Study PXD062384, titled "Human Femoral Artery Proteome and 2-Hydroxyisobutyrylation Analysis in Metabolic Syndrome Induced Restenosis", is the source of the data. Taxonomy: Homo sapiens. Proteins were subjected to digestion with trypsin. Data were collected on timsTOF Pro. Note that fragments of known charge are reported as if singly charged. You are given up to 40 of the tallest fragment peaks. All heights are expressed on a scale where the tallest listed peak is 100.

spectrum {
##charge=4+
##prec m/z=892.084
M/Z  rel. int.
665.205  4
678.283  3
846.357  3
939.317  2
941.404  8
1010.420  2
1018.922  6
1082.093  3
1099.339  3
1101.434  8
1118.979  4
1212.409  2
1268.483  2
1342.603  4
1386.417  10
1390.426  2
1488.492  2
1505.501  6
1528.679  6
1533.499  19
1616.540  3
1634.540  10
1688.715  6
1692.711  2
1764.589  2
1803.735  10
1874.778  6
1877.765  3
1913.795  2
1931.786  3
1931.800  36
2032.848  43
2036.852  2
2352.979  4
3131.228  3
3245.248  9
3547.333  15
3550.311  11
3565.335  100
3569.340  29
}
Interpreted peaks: y9 941.404; y10 +C[+57.0215] 1101.434; y12 +LK 1342.603; y14 +GE 1528.679; y15 +C[+57.0215] 1688.715; y16 +D 1803.735; y17 +A 1874.778; y18 +G 1931.786; y19 +T 2032.848; y19(3+) 678.283; y21(2+) +GF 1118.979; b7 939.317; b8 +C[+57.0215] 1099.339; b10(2+) +DD 665.205; b11 +G 1386.417; b12 +F 1533.499; b13 +T 1634.540; y18-H2O 1913.795; b13-H2O 1616.540; a12 1505.501; precursor 3565.335
Likeliest peptide: C[+57.0215]VDGRC[+119.0041]EC[+57.0215]DDGFTGADC[+57.0215]GELKC[+57.0215]PNGC[+57.0215]SGHGR
Estimated probability: 35%